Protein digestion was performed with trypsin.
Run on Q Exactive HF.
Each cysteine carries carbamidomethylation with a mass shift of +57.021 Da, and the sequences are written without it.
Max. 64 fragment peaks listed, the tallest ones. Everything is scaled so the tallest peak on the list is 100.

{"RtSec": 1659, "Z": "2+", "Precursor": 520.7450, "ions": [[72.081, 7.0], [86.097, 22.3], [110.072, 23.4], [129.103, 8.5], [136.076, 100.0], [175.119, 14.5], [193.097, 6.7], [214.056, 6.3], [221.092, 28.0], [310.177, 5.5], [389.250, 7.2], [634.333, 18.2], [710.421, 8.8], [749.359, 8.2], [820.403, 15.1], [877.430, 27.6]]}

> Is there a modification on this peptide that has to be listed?
None to report.

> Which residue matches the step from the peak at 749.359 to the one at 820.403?
The spacing of 71.044 matches alanine (A), whose residue mass is 71.037.

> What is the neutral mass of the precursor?
1039.475 Da, which is the difference m/z − 1.00728 multiplied by 2.

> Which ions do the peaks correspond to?
175.12 (y1 +R) | 389.25 (y3 +IT) | 634.33 (y5 +NM) | 749.36 (y6 +D) | 820.40 (y7 +A) | 877.43 (y8 +G) | 221.09 (b2 +YG) | 193.10 (a2) | 86.10 (imm(L/I)) | 136.08 (imm(Y))

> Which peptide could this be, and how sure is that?
YGADNMITR
Confidence: confident

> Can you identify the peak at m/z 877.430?
The peak at m/z 877.430 is the ion y8, which here means the last 8 residues (GADNMITR), charge 1+.

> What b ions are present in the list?
b2.